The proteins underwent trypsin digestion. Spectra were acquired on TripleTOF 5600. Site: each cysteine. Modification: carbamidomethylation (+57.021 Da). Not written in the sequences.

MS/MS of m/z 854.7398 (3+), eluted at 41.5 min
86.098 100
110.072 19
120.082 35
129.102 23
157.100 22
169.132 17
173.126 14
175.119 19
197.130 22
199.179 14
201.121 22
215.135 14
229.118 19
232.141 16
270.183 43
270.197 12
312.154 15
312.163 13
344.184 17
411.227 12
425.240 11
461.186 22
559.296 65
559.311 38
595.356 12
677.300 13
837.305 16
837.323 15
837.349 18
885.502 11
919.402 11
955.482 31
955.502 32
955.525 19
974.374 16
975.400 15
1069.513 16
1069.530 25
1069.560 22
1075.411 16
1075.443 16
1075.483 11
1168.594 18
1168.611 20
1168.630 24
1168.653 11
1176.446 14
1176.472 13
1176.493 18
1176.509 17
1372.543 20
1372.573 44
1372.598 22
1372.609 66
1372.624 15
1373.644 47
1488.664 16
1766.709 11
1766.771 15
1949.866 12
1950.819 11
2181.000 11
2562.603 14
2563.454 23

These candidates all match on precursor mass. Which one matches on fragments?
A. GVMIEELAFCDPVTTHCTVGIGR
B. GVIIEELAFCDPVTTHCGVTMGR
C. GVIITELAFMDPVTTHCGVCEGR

C, i.e. GVIITELAFMDPVTTHCGVCEGR.

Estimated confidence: almost certain
Annotation: 175.119 is y1, 232.141 is y2, 677.300 is y6, 837.323 is y7, 974.374 is y8, 1075.443 is y9, 1176.493 is y10, 1372.609 is y12, 1949.866 is y17, 157.100 is b2, 270.183 is b3, 595.356 is b6-H2O, 129.102 is a2, 312.154 is internal DPV, 344.184 is internal ITE, 86.098 is L/I immonium, 110.072 is H immonium, 120.082 is F immonium